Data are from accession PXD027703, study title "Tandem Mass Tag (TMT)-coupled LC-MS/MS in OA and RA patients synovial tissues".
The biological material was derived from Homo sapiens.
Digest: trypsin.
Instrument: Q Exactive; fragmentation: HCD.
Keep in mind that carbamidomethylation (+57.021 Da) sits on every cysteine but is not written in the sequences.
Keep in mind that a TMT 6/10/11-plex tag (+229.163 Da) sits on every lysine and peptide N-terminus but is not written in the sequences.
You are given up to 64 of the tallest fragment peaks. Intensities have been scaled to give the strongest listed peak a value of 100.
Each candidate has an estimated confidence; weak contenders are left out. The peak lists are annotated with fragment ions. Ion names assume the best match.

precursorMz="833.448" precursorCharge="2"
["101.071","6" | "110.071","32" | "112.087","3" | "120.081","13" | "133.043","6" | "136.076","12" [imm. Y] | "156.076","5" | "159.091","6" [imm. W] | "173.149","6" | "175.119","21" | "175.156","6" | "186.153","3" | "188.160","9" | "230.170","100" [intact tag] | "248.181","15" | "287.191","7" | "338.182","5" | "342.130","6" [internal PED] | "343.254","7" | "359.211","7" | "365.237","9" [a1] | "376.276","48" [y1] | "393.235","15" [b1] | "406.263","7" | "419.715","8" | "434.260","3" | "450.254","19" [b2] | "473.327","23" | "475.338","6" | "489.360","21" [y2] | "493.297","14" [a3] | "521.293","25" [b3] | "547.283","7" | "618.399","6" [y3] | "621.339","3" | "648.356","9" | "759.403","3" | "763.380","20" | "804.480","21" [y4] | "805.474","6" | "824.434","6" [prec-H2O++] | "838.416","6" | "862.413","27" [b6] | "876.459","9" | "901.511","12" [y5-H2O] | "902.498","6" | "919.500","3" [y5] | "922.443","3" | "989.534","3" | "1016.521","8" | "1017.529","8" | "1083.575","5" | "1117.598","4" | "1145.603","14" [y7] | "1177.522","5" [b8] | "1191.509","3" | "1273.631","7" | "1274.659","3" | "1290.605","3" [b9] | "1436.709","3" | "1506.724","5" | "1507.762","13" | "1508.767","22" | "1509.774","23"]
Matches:
* YGAPEDWELK: 99%
Modified residues: only the fixed ones | Molecular formula: C72[13C]8H118N14[15N]2O22 | Intensity explained: 50% | Cleavages seen: 8 of 9 | Protein match: Tubulin-specific chaperone E (TBCE, Q15813) | Order taken from the database: P4-E5